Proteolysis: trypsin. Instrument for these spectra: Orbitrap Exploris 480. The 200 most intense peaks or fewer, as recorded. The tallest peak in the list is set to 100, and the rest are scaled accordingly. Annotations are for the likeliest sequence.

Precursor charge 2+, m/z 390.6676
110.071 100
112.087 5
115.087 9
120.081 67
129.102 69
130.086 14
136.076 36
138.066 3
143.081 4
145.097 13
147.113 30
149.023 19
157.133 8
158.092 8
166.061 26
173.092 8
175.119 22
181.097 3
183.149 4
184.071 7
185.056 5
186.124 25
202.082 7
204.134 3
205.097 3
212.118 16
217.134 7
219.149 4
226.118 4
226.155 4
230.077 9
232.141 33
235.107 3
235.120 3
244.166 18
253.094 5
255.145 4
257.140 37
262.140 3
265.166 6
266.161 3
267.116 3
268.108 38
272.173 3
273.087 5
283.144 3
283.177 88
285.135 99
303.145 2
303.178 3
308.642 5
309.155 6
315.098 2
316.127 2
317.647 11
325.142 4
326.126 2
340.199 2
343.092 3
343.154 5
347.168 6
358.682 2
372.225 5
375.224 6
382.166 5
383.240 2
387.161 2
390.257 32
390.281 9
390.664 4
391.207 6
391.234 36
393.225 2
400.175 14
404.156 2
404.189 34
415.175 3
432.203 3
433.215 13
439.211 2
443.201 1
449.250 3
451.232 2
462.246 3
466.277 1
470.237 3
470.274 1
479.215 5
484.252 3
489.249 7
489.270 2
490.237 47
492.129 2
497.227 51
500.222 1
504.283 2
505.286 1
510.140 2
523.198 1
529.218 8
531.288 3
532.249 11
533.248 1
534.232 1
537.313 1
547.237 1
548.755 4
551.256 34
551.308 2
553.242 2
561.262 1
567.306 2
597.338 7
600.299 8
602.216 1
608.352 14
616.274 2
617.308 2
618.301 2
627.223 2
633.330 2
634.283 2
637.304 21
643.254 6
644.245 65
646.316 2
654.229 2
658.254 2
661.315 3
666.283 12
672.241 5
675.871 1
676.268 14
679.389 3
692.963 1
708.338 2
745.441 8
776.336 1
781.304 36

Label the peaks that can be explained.
ion	m/z
y1 +R	175.12
y2 +G	232.14
y3 +D	347.17
y4 +G	404.19
y5 +F	551.26
y6 +D	666.28
b2 +ND	230.08
y1-NH3	158.09
y4-NH3	387.16
y5-NH3	534.23
a2	202.08
precursor(2+)	390.66
imm R-NH3	112.09
imm F	120.08

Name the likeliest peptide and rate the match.
NDFGDGR [98%]

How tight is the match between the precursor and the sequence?
The calculated m/z is 390.6672, so the error is +1.0 ppm.

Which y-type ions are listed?
y1, y2, y3, y4, y5 and y6.

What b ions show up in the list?
b2.